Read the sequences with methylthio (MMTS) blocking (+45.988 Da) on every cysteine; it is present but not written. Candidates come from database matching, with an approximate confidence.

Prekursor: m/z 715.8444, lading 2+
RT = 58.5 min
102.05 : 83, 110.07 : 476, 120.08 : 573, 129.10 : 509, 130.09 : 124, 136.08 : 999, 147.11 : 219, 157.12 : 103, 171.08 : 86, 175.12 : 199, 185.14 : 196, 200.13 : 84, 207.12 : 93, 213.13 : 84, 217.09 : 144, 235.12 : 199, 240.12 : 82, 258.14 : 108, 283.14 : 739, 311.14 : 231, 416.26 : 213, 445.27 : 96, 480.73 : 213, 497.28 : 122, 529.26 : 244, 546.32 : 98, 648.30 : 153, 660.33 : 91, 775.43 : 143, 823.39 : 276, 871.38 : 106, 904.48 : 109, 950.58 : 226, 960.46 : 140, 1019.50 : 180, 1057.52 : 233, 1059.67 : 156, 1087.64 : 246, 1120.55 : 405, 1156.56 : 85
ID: YFTDETQTNLAK (90%)
Precursor mass error: +1.2 ppm | Share of listed intensity explained: 41% | Bond coverage: 5 of 11 | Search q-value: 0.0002 | Measured neutral mass: 1429.674 Da
Annotation:
- 120.08: Imm-F
- 130.09: y1-NH3
- 136.08: Imm-Y
- 283.14: a2
- 311.14: b2
- 546.32: y5
- 775.43: y7
- 904.48: y8
- 1019.50: y9
- 1120.55: y10

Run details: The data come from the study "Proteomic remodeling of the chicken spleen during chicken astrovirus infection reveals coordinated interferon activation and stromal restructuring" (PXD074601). The sample was taken from Gallus gallus. Conditions of this sample: strain: specific-pathogen-free White Leghorn; material: spleen; time: 4 days post-infection. The enzyme used for digestion was trypsin. Instrument | Q Exactive.